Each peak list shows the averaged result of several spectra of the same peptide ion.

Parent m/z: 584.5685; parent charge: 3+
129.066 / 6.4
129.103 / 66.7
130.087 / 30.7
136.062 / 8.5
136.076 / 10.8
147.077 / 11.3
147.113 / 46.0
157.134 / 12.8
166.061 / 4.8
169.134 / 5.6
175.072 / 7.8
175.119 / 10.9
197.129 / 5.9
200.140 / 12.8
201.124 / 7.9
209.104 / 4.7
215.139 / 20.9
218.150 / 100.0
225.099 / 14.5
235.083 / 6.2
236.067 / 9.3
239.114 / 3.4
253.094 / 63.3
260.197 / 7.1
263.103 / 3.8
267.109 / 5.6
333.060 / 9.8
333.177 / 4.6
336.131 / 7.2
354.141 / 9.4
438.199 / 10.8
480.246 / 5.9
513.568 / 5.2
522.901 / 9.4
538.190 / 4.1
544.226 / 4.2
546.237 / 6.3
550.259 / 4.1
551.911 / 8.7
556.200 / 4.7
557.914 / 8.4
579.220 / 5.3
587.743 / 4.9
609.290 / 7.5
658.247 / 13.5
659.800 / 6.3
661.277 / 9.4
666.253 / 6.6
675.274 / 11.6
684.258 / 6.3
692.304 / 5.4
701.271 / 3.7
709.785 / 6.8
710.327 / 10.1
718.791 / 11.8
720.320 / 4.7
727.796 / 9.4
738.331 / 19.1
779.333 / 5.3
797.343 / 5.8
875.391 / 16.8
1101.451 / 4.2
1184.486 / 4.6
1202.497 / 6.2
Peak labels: y1 +K 147.113, y2 +A 218.150, y3 +D 333.177, y4 +F 480.246, y5 +E 609.290, y6 +E 738.331, y7 +H 875.391, y7(2+) 438.199, b2 +DH 253.094, b3 +T 354.141, y1-18 129.103, y1-17 130.087, y2-18 200.140, y2-17 201.124, y6-18 720.320, y9-17(2+) 550.259, b2-18 235.083, b3-18 336.131, b5-98 538.190, b6-98 666.253, b7-98 779.333, b10-98(2+) 587.743, b11-98(2+) 661.277, b12-98(2+) 718.791, a2 225.099, precursor-98(3+) 551.911, internal HT 239.114, internal FD 263.103, internal HE 267.109
Suggested sequence: DHTS(ph)DQLHEEFDAK
How sure: moderate
Next best: DHT(ph)SDQLHEEFDAK [very low]
Taxon: Escherichia coli

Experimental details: Material from Escherichia coli was analysed. Method used for fragmentation: HCD.